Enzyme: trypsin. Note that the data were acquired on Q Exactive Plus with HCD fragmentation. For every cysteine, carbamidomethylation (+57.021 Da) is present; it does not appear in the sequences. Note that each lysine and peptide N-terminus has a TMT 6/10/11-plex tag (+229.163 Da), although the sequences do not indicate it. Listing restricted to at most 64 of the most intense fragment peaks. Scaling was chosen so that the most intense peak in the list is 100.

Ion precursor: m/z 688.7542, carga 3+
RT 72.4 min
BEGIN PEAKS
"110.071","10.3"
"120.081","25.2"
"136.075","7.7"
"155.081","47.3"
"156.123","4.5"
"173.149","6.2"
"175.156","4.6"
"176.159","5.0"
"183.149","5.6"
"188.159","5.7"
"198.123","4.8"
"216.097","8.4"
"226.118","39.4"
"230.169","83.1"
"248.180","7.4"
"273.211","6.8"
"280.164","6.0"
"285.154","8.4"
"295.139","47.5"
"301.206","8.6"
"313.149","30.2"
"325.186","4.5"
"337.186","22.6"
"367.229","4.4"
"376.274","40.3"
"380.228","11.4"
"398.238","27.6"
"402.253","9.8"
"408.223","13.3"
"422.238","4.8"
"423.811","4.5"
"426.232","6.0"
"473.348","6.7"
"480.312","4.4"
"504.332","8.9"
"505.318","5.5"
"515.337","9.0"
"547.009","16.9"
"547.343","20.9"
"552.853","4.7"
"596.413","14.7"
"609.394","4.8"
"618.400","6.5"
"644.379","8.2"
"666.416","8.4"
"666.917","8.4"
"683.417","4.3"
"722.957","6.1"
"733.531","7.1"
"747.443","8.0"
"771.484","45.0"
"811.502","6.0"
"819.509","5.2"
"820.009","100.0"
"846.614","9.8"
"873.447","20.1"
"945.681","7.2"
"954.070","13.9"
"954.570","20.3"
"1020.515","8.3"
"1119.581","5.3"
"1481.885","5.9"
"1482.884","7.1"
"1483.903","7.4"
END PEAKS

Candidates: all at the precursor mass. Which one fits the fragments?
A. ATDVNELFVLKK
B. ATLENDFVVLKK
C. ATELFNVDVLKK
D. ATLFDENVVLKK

ATLENDFVVLKK, labeled B.

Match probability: 90%
Assigned peaks: cleaved tag at 230.169; y1 at 376.274; F immonium at 120.081; b6 at 873.447; y6++ at 596.413; y3 at 846.614; b2 at 402.253; b3 at 515.337; b1 at 301.206; b7 at 1020.515; b4 at 644.379; y4 at 945.681; y2 at 733.531; a1 at 273.211; y4++ at 473.348; b8 at 1119.581; y3++ at 423.811